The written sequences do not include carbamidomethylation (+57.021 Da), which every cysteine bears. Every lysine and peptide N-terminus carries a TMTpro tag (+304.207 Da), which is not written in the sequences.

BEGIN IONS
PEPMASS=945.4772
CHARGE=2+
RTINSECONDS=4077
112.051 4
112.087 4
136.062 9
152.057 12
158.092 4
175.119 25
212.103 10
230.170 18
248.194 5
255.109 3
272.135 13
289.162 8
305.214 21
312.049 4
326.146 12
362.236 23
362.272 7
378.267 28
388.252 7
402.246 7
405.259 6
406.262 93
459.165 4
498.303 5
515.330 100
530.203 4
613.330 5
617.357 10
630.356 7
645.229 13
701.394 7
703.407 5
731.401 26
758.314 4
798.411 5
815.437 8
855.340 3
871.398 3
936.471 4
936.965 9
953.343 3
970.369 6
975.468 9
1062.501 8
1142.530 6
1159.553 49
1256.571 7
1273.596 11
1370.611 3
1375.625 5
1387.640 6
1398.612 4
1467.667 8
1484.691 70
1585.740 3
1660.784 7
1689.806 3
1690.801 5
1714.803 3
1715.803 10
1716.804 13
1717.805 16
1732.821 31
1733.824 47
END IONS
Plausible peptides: {"TPNNPSCNADLINR": "99%"}
Mods: only the fixed ones
Explained intensity: 70%
Bond coverage: 13 of 13
From protein: Voltage-dependent calcium channel subunit alpha-2/delta-1 (CACNA2D1, P54289)
Location: 691-704
Measured neutral mass: 1888.940 Da
Interpreted peaks: immonium R-NH3 112.087, y(1)-NH3 158.092, y(1) 175.119, internal PN 212.103, y(2)-NH3 272.135, y(2) 289.162, cleaved tag 305.214, internal PNN 326.146, a(1) 378.267, y(3) 402.246, b(1) 406.262, internal NPSC 459.165, y(4)-NH3 498.303, y(4) 515.330, internal PSCNA 530.203, y(5)-NH3 613.330, b(3) 617.357, y(5) 630.356, internal PSCNAD 645.229, y(6) 701.394, a(4) 703.407, b(4) 731.401, y(7)-NH3 798.411, y(7) 815.437, p-H2O 2+ 936.471, p-NH3 2+ 936.965, y(8) 975.468, y(9) 1062.501, y(10)-NH3 1142.530, y(10) 1159.553, y(11)-NH3 1256.571, y(11) 1273.596, y(12)-NH3 1370.611, b(10) 1375.625, y(12) 1387.640, y(13)-NH3 1467.667, y(13) 1484.691

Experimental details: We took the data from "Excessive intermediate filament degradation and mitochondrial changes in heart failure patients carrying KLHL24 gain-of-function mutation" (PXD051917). Sample organism: Homo sapiens. Enzyme used for proteolysis: trypsin. Instrument used: Orbitrap Exploris 480. Fragmentation used: HCD.